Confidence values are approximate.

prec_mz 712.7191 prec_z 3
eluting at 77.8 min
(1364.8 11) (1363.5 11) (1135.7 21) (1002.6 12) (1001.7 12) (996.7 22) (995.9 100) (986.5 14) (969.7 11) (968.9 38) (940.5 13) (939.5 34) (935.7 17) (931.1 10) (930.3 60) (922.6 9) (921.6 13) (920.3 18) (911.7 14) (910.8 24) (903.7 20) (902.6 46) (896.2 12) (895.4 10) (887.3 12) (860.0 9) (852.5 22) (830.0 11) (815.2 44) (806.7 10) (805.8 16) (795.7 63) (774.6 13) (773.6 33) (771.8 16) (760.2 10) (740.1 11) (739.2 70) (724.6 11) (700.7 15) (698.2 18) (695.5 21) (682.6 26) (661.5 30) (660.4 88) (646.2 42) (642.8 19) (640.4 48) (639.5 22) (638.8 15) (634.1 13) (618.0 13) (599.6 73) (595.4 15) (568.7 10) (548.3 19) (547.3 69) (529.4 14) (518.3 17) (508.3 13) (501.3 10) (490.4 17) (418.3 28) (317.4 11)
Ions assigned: 317.4 (y3) | 418.3 (y4) | 547.3 (y5) | 660.4 (y6) | 773.6 (y7) | 902.6 (y8) | 1001.7 (y9) | 501.3 (y9(2+)) | 599.6 (y11(2+)) | 642.8 (y12(2+)) | 771.8 (y14(2+)) | 815.2 (y15(2+)) | 920.3 (y17(2+)) | 968.9 (y18(2+)) | 508.3 (b5) | 595.4 (b6) | 852.5 (b8) | 939.5 (b9) | 1135.7 (b11) | 618.0 (b12(2+)) | 682.6 (b13(2+)) | 739.2 (b14(2+)) | 795.7 (b15(2+)) | 860.0 (b16(2+)) | 995.9 (b19(2+)) | 490.4 (b5-H2O) | 930.3 (b18-H2O(2+)) | 548.3 (y5 iso1) | 661.5 (y6 iso1) | 774.6 (y7 iso1) | 903.7 (y8 iso1) | 940.5 (b9 iso1)
Candidate sequences:
1. EAPPLSEQSPVVEILETGIK: 0.99
Mods: none
Mass error: -0.3 ppm
Share of listed intensity explained: 68%
Protein: ATP synthase subunit beta (atpD, A0A1M6DXH1)
Neutral mass: 2135.135 Da
Stretches of unproven order: E1-A2, P4-L5, E7-Q8, P10-V11, G18-I19

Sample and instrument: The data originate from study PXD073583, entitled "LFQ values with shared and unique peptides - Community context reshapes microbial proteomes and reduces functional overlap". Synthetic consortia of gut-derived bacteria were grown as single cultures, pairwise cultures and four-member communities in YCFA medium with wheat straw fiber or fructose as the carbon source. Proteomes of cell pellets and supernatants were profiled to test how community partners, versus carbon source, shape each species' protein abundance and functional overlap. Sample details: medium: YCFA medium. Digest: trypsin. Note that fragmentation was by CID. Fragment tolerance: 0.5 m/z.